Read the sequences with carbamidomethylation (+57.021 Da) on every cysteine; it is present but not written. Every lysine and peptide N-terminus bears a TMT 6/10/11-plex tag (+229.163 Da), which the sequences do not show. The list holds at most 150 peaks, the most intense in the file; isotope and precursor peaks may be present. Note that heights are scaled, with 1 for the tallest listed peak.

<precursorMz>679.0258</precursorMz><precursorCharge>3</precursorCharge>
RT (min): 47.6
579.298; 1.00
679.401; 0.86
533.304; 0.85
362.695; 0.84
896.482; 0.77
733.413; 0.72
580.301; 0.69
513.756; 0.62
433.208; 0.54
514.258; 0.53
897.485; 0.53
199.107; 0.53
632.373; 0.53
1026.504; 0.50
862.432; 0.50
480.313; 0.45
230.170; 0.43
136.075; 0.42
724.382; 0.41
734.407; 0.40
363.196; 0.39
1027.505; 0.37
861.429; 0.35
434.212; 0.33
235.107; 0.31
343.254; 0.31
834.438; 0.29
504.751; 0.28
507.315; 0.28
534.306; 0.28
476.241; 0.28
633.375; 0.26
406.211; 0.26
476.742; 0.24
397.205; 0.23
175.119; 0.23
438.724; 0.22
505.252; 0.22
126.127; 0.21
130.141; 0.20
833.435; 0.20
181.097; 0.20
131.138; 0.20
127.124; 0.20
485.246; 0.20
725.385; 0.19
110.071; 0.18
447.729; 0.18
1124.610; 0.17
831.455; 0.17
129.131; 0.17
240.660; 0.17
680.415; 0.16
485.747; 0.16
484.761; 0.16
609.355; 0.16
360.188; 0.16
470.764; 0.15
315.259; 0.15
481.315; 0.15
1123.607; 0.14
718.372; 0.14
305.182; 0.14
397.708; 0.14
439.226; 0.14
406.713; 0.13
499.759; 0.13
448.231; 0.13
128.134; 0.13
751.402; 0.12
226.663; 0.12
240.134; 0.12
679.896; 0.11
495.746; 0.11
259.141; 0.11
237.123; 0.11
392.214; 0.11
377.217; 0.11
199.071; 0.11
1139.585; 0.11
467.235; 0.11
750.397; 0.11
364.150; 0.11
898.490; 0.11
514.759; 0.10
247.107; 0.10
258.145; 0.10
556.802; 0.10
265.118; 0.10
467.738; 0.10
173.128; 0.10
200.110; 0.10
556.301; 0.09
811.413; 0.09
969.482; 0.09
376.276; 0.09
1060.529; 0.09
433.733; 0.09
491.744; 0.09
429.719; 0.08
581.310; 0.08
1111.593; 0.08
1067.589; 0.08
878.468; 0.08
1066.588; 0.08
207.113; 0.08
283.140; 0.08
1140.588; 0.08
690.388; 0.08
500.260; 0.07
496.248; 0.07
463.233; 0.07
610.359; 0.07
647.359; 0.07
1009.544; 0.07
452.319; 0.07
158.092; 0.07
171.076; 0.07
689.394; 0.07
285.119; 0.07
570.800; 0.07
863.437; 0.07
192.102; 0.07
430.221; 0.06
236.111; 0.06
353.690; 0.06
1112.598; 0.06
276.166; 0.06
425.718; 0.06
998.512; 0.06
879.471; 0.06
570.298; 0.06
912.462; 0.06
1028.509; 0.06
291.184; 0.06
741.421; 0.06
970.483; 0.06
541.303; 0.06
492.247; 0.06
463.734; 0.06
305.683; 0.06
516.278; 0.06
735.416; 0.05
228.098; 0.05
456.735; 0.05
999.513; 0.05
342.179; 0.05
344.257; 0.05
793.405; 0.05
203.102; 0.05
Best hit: IHEDSTGGIYTVGVTTR (confidence 99%)
Mods: only the fixed ones | Precursor error: -1.4 ppm | Explained intensity: 61% | Bond coverage: 15 of 16
Assigned peaks:
mz,ion
533.30,y5
362.70,b4++
896.48,y8
733.41,y7
513.76,b8++
514.26,b8++ isotope
897.49,y8 isotope
632.37,y6
1026.50,b8
480.31,b2
230.17,cleaved tag
136.08,Imm-Y
724.38,b4
363.20,b4++ isotope
1027.51,b8 isotope
343.25,b1
504.75,b8-H2O++
534.31,y5 isotope
476.24,b7-H2O++
633.38,y6 isotope
406.21,b5++
476.74,b7-H2O++ isotope
397.21,b5-H2O++
175.12,y1
505.25,b8-H2O++ isotope
126.13,tag reporter
130.14,tag reporter
131.14,tag reporter
127.12,tag reporter
485.25,b7++
725.39,b4 isotope
110.07,Imm-H
447.73,b6-H2O++
1124.61,y11 isotope
129.13,tag reporter
240.66,b2++
485.75,b7++ isotope
609.36,b3
360.19,y3-NH3
315.26,a1
481.32,b2 isotope
1123.61,y11
305.18,b3++
397.71,b5-H2O++ isotope
406.71,b5++ isotope
448.23,b6-H2O++ isotope
128.13,tag reporter
240.13,int. TVG-H2O
259.14,y2-NH3
237.12,int. YT-CO
377.22,y3
1139.59,b9
898.49,y8 2nd isotope
514.76,b8++ 2nd isotope
247.11,int. YT-H2O
258.15,int. TVG
265.12,int. YT
811.41,b5
969.48,b7
1111.59,a9
1067.59,y10 isotope
878.47,y8-H2O
1066.59,y10
1140.59,b9 isotope
610.36,b3 isotope
452.32,a2
158.09,y1-NH3
570.80,b9++ isotope
353.69,b4-H2O++
1112.60,a9 isotope
276.17,y2
998.51,a8
879.47,y8-H2O isotope
570.30,b9++
912.46,b6
1028.51,b8 2nd isotope
970.48,b7 isotope
305.68,b3++ isotope
516.28,y5-NH3
456.74,b6++
999.51,a8 isotope
344.26,b1 isotope
793.41,b5-H2O
203.10,int. TT

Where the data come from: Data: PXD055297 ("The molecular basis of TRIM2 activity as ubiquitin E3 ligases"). Organisms in this study: Homo sapiens and Mus musculus. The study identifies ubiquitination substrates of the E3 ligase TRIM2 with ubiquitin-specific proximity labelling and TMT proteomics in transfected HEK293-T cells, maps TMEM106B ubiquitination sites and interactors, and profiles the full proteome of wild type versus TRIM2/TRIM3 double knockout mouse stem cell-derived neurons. Conditions of this sample: method: TMT isobaric labelling, high pH reversed-phase fractionation, nanoLC-MS/MS DDA; fraction: fraction 10. Digestion protease: trypsin. Which fragmentation method? HCD.